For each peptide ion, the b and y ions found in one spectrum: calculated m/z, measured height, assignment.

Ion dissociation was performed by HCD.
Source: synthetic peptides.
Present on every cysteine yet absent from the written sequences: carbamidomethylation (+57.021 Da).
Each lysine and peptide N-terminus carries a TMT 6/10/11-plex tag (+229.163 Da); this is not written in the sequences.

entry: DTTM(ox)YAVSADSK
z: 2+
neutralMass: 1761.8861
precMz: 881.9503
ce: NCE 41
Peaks
345.197:57.0 b1
376.276:27.0 y1
446.245:28.0 b2
463.308:100.0 y2
547.292:42.0 b3
578.335:17.0 y3
649.372:18.0 y4
659.332:2.0 y10^2
694.328:8.0 b4
736.404:34.0 y5
835.472:16.0 y6
857.391:5.0 b5
906.509:14.0 y7
928.428:5.0 b6
1027.497:1.0 b7
1069.573:8.0 y8
$$$$

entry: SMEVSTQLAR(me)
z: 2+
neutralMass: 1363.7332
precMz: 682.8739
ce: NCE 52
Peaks
189.135:74.0 y1
260.172:4.0 y2
317.202:44.0 b1
373.256:2.0 y3
448.243:33.0 b2
501.314:1.0 y4
577.285:100.0 b3
602.362:2.0 y5
676.354:26.0 b4
689.394:1.0 y6
763.386:16.0 b5
864.433:3.0 b6
$$$$

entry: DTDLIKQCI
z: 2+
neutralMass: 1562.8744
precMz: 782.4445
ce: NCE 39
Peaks
292.133:4.0 y2
345.197:42.0 b1
420.191:2.0 y3
446.245:8.0 b2
561.272:100.0 b3
572.853:22.0 b6^2
636.882:14.0 b7^2
674.356:44.0 b4
716.897:6.0 b8^2
777.449:25.0 y4
787.440:27.0 b5
890.533:10.0 y5
1003.617:11.0 y6
1118.644:5.0 y7
1219.692:5.0 y8
$$$$

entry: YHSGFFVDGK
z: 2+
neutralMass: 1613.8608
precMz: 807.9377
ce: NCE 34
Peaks
376.276:11.0 y1
393.234:41.0 b1
433.297:100.0 y2
530.292:32.0 b2
548.324:20.0 y3
611.825:18.0 y9^2
617.324:15.0 b3
647.393:12.0 y4
674.346:9.0 b4
794.461:13.0 y5
821.414:12.0 b5
941.529:9.0 y6
968.483:15.0 b6
998.551:18.0 y7
1067.551:13.0 b7
1085.583:24.0 y8
1182.578:35.0 b8
1222.642:15.0 y9
$$$$

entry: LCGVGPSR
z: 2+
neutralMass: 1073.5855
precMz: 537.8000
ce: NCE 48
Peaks
175.119:88.0 y1
262.151:5.0 y2
343.254:44.0 b1
359.204:13.0 y3
416.225:26.0 y4
503.285:45.0 b2
515.294:8.0 y5
560.306:100.0 b3
572.315:18.0 y6
659.375:35.0 b4
716.396:44.0 b5
732.346:24.0 y7
$$$$

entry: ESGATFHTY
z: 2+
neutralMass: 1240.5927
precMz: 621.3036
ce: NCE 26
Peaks
182.081:9.0 y1
283.129:16.0 y2
420.188:19.0 y3
480.243:66.0 b7^2
530.767:88.0 b8^2
574.303:9.0 b4
675.351:29.0 b5
822.419:100.0 b6
959.478:17.0 b7
$$$$

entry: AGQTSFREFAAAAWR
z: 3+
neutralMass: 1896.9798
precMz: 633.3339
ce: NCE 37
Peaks
120.081:58.0 imm(F)
175.119:100.0 y1
301.207:18.0 b1
358.229:10.0 b2
361.198:9.0 y2
432.235:12.0 y3
486.287:24.0 b3
489.272:19.0 b7^2
503.272:17.0 y4
539.283:5.0 y9^2
553.793:8.0 b8^2
574.310:32.0 y5
587.335:21.0 b4
612.817:3.0 y10^2
627.327:21.0 b9^2
645.347:38.0 y6
662.846:17.0 b10^2
674.367:29.0 b5
698.365:43.0 b11^2
706.857:4.0 y12^2
733.883:59.0 b12^2
769.402:48.0 b13^2
792.415:30.0 y7
799.397:10.0 y14^2
821.435:9.0 b6
862.441:11.0 b14^2
921.458:22.0 y8
$$$$

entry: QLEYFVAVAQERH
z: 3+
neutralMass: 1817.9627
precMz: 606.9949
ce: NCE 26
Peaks
120.081:61.0 imm(F)
156.077:47.0 y1
312.178:12.0 y2
320.662:18.0 y5^2
358.229:2.0 b1
370.196:25.0 y6^2
405.714:26.0 y7^2
441.220:14.0 y3
455.249:11.0 y8^2
471.313:4.0 b2
528.783:5.0 y9^2
569.279:42.0 y4
600.355:40.0 b3
610.315:3.0 y10^2
640.316:100.0 y5
739.385:51.0 y6
763.419:81.0 b4
810.422:76.0 y7
832.454:18.0 b12^2
909.490:22.0 y8
910.487:91.0 b5
1009.556:17.0 b6
1056.558:2.0 y9
1080.593:23.0 b7
$$$$

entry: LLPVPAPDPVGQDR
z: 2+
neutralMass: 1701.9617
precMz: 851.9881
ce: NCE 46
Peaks
175.119:40.0 y1
290.146:5.0 y2
343.254:100.0 b1
418.204:2.0 y3
456.338:46.0 b2
475.226:7.0 y4
553.391:7.0 b3
574.294:3.0 y5
652.460:9.0 b4
671.347:92.0 y6
820.549:1.0 b6
883.427:2.0 y8
1051.517:3.0 y10
1247.638:2.0 y12
$$$$

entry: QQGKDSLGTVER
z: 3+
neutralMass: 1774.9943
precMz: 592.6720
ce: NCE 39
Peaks
175.119:100.0 y1
304.162:6.7 y2
358.229:31.1 b1
403.230:4.4 y3
450.787:8.9 b4^2
486.287:13.3 b2
504.278:4.4 y4
508.300:84.4 b5^2
543.309:6.7 b3
551.816:26.7 b6^2
561.299:15.6 y5
608.359:20.0 b7^2
617.354:4.4 y9^2
636.869:35.5 b8^2
645.864:20.0 y10^2
674.383:8.9 y6
687.393:44.4 b9^2
709.894:22.2 y11^2
736.927:20.0 b10^2
761.415:55.6 y7
801.449:44.4 b11^2
876.442:6.7 y8
$$$$

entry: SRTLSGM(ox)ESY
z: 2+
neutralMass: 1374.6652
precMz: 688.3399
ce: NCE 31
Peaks
182.081:50.0 y1
269.113:65.1 y2
317.202:6.1 b1
387.737:13.6 b5^2
398.156:6.1 y3
416.248:9.1 b6^2
489.766:18.2 b7^2
554.287:93.9 b8^2
597.803:100.0 b9^2
687.435:16.7 b4
774.467:9.1 b5
831.489:16.7 b6
978.524:16.7 b7
1107.567:15.1 b8
1194.599:6.1 b9
$$$$

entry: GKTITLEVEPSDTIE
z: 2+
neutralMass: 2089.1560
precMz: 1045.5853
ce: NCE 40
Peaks
148.060:3.0 y1
261.145:6.0 y2
287.192:1.0 b1
601.381:100.0 b7^2
650.916:24.0 b8^2
661.304:3.0 y6
715.437:24.0 b9^2
745.497:14.0 b3
763.963:2.0 b10^2
858.581:5.0 b4
864.993:4.0 b12^2
959.629:11.0 b5
1072.713:9.0 b6
1201.756:17.0 b7
1300.824:5.0 b8
1429.867:3.0 b9
$$$$